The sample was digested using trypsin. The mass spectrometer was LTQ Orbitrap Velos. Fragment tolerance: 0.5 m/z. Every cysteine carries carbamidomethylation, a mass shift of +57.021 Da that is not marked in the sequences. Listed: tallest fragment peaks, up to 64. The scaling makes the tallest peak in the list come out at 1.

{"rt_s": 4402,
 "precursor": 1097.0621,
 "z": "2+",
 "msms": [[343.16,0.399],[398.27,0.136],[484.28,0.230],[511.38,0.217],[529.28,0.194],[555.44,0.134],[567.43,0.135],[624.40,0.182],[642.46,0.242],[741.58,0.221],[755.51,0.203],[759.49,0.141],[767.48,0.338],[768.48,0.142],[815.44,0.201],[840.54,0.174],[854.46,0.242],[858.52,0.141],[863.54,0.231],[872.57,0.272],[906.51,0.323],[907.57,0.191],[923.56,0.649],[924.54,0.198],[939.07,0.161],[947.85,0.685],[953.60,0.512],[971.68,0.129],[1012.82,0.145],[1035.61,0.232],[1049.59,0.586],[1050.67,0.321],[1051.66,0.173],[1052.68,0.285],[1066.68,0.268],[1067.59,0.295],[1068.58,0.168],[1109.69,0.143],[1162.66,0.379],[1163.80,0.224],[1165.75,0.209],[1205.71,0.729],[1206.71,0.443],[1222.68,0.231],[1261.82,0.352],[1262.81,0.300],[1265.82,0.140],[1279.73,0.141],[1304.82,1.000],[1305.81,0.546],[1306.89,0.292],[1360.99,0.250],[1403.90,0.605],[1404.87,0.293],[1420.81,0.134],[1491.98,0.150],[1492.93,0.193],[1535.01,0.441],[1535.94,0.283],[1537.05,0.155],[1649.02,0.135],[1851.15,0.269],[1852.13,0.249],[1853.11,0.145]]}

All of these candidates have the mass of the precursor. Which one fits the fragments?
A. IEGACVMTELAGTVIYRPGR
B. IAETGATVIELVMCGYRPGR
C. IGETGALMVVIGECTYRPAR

The peptide is IGETGALMVVIGECTYRPAR (C). Matched b and y ions by option: 1 for A, 0 for B and 12 for C.

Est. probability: 0.98
Ions assigned:
y3 343.16
y7 923.56
y8 1052.68
y9 1109.69
y10 1222.68
y12 1420.81
y17++ 947.85
b6 529.28
b7 642.46
b9 872.57
b10 971.68
b17 1851.15
y7-NH3 906.51
y8-NH3 1035.61
b6-H2O 511.38
b7-H2O 624.40
b8-H2O 755.51
b9-H2O 854.46
b10-H2O 953.60
b11-H2O 1066.68
y7-NH3 iso1 907.57
y7 iso1 924.54
b17 iso1 1852.13